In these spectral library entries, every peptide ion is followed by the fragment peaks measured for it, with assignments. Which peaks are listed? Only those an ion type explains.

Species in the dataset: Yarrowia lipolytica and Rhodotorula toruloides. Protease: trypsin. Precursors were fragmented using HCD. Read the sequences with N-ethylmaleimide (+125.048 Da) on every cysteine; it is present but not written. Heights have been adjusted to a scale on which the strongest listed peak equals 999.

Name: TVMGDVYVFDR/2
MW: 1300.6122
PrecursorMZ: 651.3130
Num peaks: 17
136.076 49 imm Y
173.128 666 a2
175.119 78 y1
187.108 23 int DV-CO
201.123 331 b2
215.102 22 int DV
304.097 74 int MGD
403.166 28 int VMGD
437.217 68 y3
504.209 26 b5
536.285 75 y4
551.257 42 y9++
699.348 260 y5
798.416 134 y6
913.442 97 y7
970.463 478 y8
1101.503 999 y9
Match confidence: 99%

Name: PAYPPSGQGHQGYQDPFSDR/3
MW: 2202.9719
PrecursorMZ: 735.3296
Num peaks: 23
110.071 17 imm H
136.075 67 imm Y
141.101 94 a2
169.096 300 b2
175.118 52 y1
233.128 20 int YP-CO
261.124 21 int YP
332.159 140 b3
621.297 295 y5
624.945 273 y17+++
679.302 24 y18+++
792.340 21 b15++
796.347 24 y14++
839.865 56 y15++
864.377 21 y7
888.388 299 y16++
927.903 23 y17-H2O++
936.915 999 y17++
1009.439 26 y8-H2O
1018.448 77 y18++
1053.974 26 y19++
1084.472 88 y9
1406.618 21 y12
Match confidence: 99%

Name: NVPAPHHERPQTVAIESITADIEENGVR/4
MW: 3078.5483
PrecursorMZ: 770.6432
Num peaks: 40
145.097 47 int TA-CO
173.092 51 int TA
173.128 33 int TV-CO
175.119 63 y1
186.124 323 a2
201.123 36 int TV
214.119 128 b2
243.134 34 int IE
288.120 128 int TAD
331.210 59 y3
408.714 40 y7++
445.254 142 y4
574.297 275 y5
616.322 59 b6
621.990 48 b17+++
685.326 42 y6-H2O
693.368 206 b19+++
703.340 802 y6
732.381 65 b13++
766.145 44 prec-H2O++++
767.901 169 b14++
816.424 297 y7
824.443 265 b15++
880.454 32 b16-NH3++
888.965 612 b16++
913.444 55 y8-H2O
923.476 944 b17-H2O++
931.452 703 y8
932.479 999 b17++
936.136 41 b26+++
956.154 53 y26+++
980.018 461 b18-H2O++
989.023 312 b18++
1002.489 409 y9
1030.541 257 b19-H2O++
1039.548 162 b19++
1066.058 38 b20-H2O++
1075.068 49 b20++
1103.537 410 y10
1132.579 745 b21++
Match confidence: 99%

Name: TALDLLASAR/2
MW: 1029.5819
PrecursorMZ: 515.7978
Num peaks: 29
145.097 507 a2
157.133 38 int AL-CO
173.092 628 b2
175.119 56 y1
185.129 35 int AL
201.124 54 int LD-CO
229.118 90 int LD
246.156 39 y2
268.166 23 b3-H2O
286.176 116 b3
300.156 47 int ALD
315.701 22 y6++
333.188 156 y3
342.203 92 int LDL
383.193 86 b4-H2O
401.204 208 b4
404.226 549 y4
413.240 21 int ALDL
429.757 67 y8++
455.288 23 int LDLL
496.277 83 b5-H2O
506.794 76 prec-H2O++
609.363 35 b6-H2O
627.373 42 b6
630.394 469 y6
680.403 17 b7-H2O
745.420 999 y7
858.504 960 y8
929.540 68 y9
Match confidence: 99%

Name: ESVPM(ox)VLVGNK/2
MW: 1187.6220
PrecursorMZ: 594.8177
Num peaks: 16
129.101 82 y1-H2O
147.112 83 y1
199.071 203 b2-H2O
217.082 76 b2
298.138 109 b3-H2O
318.175 69 y3
405.245 114 y8-CH4SO++
417.246 87 y4
437.246 999 y8++
486.781 89 y9++
530.335 47 y5
556.315 56 int PM(ox)VLV
585.818 59 prec-H2O++
629.395 104 y6
809.484 241 y8-CH4SO
873.483 639 y8
Match confidence: 99%

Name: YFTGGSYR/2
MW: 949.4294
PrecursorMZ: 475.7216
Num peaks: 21
120.080 202 imm F
136.075 497 imm Y
159.077 12 int TG
175.119 70 y1
221.127 15 int FT-CO
249.124 22 int FT
283.144 564 a2
311.140 120 b2
311.651 25 y6-H2O++
320.658 13 y6++
321.157 22 y2-NH3
385.185 142 y7-H2O++
412.188 12 b3
466.718 98 prec-H2O++
482.236 38 y4
539.257 281 y5
622.294 31 y6-H2O
623.278 12 y6-NH3
640.305 999 y6
769.363 80 y7-H2O
787.372 158 y7
Match confidence: 99%